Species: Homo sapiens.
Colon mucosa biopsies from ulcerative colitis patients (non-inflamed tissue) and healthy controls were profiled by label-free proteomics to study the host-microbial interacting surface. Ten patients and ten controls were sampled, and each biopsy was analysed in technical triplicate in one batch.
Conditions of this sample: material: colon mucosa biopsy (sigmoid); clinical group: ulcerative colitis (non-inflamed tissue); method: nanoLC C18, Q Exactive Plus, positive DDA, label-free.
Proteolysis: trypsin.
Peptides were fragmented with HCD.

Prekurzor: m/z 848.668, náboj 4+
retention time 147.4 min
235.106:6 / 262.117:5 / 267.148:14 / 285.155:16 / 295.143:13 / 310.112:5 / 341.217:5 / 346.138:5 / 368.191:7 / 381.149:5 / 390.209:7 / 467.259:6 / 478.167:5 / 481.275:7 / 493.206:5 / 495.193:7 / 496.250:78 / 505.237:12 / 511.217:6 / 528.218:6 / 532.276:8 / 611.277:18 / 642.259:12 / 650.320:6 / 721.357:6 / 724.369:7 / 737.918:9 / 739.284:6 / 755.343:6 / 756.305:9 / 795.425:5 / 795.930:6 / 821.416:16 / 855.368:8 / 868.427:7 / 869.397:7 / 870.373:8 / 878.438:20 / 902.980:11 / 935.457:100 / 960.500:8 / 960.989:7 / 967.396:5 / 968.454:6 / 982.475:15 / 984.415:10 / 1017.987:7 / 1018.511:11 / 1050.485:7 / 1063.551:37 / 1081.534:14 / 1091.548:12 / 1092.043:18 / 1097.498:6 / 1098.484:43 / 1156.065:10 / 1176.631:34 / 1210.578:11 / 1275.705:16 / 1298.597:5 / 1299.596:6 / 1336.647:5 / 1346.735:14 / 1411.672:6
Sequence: ILNN(deam)GHAFNVEFDDSQDKAVLKGGPLDGTYR [very likely]
Theoretical neutral mass: 3390.6480 Da
Backbone bonds with an ion: 21 of 30
Protein's organism: Homo sapiens
Measured neutral mass: 3390.643 Da
Stretches of unproven order: I1-N3, N4-H6, F12-D13, S15-Q16, G28-R31
Annotation: 496.250 -> y4, 611.277 -> y5, 724.369 -> y6, 821.416 -> y7, 878.438 -> y8, 935.457 -> y9, 1063.551 -> y10, 532.276 -> y10++, 1176.631 -> y11, 1275.705 -> y12, 1346.735 -> y13, 737.918 -> y14++, 795.425 -> y15++, 902.980 -> y17++, 960.500 -> y18++, 1091.548 -> y20++, 1156.065 -> y21++, 341.217 -> b3, 650.320 -> b6, 721.357 -> b7, 868.427 -> b8, 982.475 -> b9, 1081.534 -> b10, 1210.578 -> b11, 1050.485 -> b19-NH3++, 262.117 -> internal-FN, 310.112 -> internal-N(deam)GH, 381.149 -> internal-N(deam)GHA, 795.930 -> y15++ isotope, 1092.043 -> y20++ isotope